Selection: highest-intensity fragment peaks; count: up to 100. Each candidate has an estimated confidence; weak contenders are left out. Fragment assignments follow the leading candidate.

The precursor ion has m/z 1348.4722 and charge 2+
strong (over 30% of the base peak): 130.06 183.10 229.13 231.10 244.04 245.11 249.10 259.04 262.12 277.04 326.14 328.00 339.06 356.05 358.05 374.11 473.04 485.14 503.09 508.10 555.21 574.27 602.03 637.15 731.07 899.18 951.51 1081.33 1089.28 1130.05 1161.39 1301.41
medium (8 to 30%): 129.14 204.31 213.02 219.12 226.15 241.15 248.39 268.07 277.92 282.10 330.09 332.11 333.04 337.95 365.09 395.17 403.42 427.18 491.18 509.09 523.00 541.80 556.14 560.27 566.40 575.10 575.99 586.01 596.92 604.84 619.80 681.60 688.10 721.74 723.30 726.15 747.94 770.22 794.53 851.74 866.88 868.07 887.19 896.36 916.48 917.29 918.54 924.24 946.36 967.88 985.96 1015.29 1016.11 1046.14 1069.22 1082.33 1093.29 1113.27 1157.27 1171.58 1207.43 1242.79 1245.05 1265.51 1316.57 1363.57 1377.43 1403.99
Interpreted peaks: -
Possible sequences: unknown
Neutral mass: 2694.930 Da

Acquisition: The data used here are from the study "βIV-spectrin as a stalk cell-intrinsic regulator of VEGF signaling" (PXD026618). The sample analysed here came from Mus musculus. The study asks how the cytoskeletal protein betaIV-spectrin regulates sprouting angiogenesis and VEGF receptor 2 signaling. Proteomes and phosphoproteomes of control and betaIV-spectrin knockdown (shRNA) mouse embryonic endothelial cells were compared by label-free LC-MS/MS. The sample: material: endothelial cells; extract: phosphopeptide enrichment, TiO2. Instrument: Orbitrap Fusion Lumos. Fragment m/z values are accurate only to about 0.5.